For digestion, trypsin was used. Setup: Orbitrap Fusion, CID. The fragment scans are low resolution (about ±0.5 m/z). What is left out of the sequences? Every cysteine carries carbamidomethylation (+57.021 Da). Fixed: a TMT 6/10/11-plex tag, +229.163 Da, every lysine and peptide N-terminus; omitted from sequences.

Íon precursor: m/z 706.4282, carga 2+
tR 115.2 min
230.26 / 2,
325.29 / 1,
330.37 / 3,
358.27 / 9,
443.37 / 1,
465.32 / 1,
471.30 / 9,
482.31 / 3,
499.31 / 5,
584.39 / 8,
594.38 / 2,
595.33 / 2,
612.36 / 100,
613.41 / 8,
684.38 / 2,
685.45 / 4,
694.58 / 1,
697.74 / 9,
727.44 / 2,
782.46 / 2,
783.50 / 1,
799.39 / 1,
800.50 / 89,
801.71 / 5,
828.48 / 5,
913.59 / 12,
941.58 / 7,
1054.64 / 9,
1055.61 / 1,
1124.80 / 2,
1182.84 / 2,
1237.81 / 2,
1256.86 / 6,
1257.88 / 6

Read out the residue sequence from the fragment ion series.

Precursor at m/z 706.4282 and 2+, hence neutral mass 1410.842 Da.

y series, read from the C-terminus, starting from water plus a proton (19.018):
y(n) 499.31: +480.29 = residues not identified by this step
y(n) 612.36: +113.05 = L/I
y(n) 828.48: +216.12 = a gap, perhaps D + T, or E + S
y(n) 941.58: +113.10 = L/I
y(n) 1054.64: +113.06 = L/I
From the end of the y ladder to the whole peptide (MH+): 357.21 = Q with the terminal +229.16

The b ions, taken from the N-terminus, build up from a proton (1.007):
b1 358.27: +357.26 = Q with the terminal +229.16
b2 471.30: +113.03 = L/I
b3 584.39: +113.09 = L/I
b4 685.45: +101.06 = T
b5 800.50: +115.05 = D
b6 913.59: +113.09 = L/I
b(n) 1237.81: +324.22 = residues not identified by this step
MH+ less water exceeds the last b ion by 156.03, corresponding to R

Sequence with mass gaps: QLLTDL<324.22>R. Leu and Ile weigh the same, so both are written L.

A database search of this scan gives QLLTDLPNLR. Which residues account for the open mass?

324.22 = PNL (calculated 324.180)
Peptide mass: 1410.840 Da (calculated).

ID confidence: 0.99
Ions assigned: {"y4": 499.31, "y5": 612.36, "y7": 828.48, "y8": 941.58, "y9": 1054.64, "b1": 358.27, "b2": 471.30, "b3": 584.39, "b4": 685.45, "b5": 800.50, "b6": 913.59, "b9": 1237.81, "y4-NH3": 482.31, "y5-NH3": 595.33, "b5-H2O": 782.46, "a1": 330.37, "a2": 443.37, "parent-H2O++": 697.74, "y5 isotope": 613.41, "y9 isotope": 1055.61}